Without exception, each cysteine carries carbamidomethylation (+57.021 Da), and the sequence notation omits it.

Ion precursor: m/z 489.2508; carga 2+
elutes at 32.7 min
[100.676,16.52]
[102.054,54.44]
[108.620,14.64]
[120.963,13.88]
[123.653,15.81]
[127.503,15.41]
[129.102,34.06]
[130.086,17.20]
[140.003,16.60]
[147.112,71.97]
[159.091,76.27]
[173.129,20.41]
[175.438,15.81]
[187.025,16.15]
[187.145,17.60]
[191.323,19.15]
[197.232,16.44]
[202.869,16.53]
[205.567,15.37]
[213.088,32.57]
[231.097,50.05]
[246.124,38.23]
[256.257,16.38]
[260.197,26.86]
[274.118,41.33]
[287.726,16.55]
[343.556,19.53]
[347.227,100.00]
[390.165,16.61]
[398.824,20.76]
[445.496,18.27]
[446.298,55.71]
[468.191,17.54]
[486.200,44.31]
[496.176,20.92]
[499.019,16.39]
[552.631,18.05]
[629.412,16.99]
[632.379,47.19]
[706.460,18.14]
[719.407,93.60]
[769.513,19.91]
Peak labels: 347.227 y3; 719.407 y6; 159.091 W immonium; 147.112 y1; 446.298 y4; 102.054 a1; 231.097 a2; 632.379 y5; 274.118 internal SW; 246.124 internal SW-CO; 129.102 y1-H2O; 260.197 y2; 130.086 y1-NH3
Candidates:
1. EESWVSIK | 99%
Theoretical neutral mass: 976.4866 Da
Mass error: +0.5 ppm
Matched intensity: 57%
From protein: A-kinase anchor protein 12 (AKAP12, Q02952)
Protein's organism: Homo sapiens
Measured neutral mass: 976.487 Da
Stretches of unproven order: none

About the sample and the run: The sample was sourced from Homo sapiens. The protease used was trypsin. The method of fragmentation was HCD.